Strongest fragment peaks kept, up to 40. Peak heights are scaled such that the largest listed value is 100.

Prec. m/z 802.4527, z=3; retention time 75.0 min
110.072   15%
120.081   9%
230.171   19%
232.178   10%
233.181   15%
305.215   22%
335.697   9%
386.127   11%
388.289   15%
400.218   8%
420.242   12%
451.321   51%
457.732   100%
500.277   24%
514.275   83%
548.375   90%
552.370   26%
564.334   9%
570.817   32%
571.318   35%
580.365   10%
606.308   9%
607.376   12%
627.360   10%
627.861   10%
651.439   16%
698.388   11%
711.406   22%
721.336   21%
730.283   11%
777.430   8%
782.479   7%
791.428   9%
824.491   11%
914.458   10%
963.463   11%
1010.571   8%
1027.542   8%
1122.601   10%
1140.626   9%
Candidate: [TMTpro]-DADDLEK[TMTpro]WIMEK[TMTpro]
Posterior probability: 99%
Also possible: n/a
Modified residues: a TMTpro tag on the N-terminus, a TMTpro tag on K7 and a TMTpro tag on K12
Precursor mass error: +9.7 ppm
Backbone bonds with an ion: 9 of 11
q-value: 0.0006
Source protein: Spectrin alpha chain, erythrocytic 1 (Spta1, P08032)
Observed mass: 2404.336 Da
Residues whose order the peaks leave open: A2-D3, L5-E6
Annotation:
110.072   15% unassigned
120.081   9% unassigned
230.171   19% unassigned
232.178   10% unassigned
233.181   15% unassigned
305.215   22% whole tag
335.697   9% unassigned
386.127   11% unassigned
388.289   15% unassigned
400.218   8% unassigned
420.242   12% b1
451.321   51% y1
457.732   100% unassigned
500.277   24% unassigned
514.275   83% unassigned
548.375   90% unassigned
552.370   26% unassigned
564.334   9% unassigned
570.817   32% unassigned
571.318   35% unassigned
580.365   10% y2
606.308   9% b3
607.376   12% unassigned
627.360   10% unassigned
627.861   10% unassigned
651.439   16% unassigned
698.388   11% b7++
711.406   22% y3
721.336   21% b4
730.283   11% unassigned
777.430   8% unassigned
782.479   7% unassigned
791.428   9% b8++
824.491   11% y4
914.458   10% unassigned
963.463   11% b6
1010.571   8% y5
1027.542   8% unassigned
1122.601   10% unassigned
1140.626   9% unassigned

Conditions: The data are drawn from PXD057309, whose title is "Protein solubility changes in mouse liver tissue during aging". Organism(s): Mus musculus. Recorded for this sample: run type: fraction series; material: liver; fraction: 40. The protease here was trypsin. MS/MS on Orbitrap Exploris 480, fragmentation by HCD.